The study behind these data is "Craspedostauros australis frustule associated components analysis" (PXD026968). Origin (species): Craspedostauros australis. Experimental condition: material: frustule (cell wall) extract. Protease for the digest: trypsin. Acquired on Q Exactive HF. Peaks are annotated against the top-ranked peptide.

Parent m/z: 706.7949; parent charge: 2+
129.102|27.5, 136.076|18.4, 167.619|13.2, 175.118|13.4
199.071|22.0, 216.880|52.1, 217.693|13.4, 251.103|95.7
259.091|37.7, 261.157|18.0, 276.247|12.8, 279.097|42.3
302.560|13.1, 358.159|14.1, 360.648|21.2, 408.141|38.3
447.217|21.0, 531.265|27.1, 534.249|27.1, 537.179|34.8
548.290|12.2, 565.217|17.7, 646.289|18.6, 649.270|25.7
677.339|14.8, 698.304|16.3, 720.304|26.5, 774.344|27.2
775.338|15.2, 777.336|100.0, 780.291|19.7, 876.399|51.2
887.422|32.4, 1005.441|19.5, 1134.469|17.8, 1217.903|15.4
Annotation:
y2 +NK 261.157
y4 +GE 447.217
y5 +S 534.249
y6 +D 649.270
y7 +A 720.304
y8 +G 777.336
y9 +V 876.399
y10 +E 1005.441
y11 +E 1134.469
b2 +DY 279.097
b3 +E 408.141
b4 +E 537.179
y1-H2O 129.102
a2 251.103
int(EE) 259.091
int(EEV) 358.159
imm. Y 136.076
Putative IDs:
1) DYEEVGADSGENK | 99%
Elemental formula: C57H85N15O27
Calculated monoisotopic mass: 1411.5739 Da
Precursor mass error: +0.9 ppm
Intensity explained: 62%
Cleavages seen: 9 of 12
From protein: Tubulin alpha chain (CAUS1442_LOCUS9479, A0A6T6GA52)
Residues: 351-363
Organism: Craspedostauros australis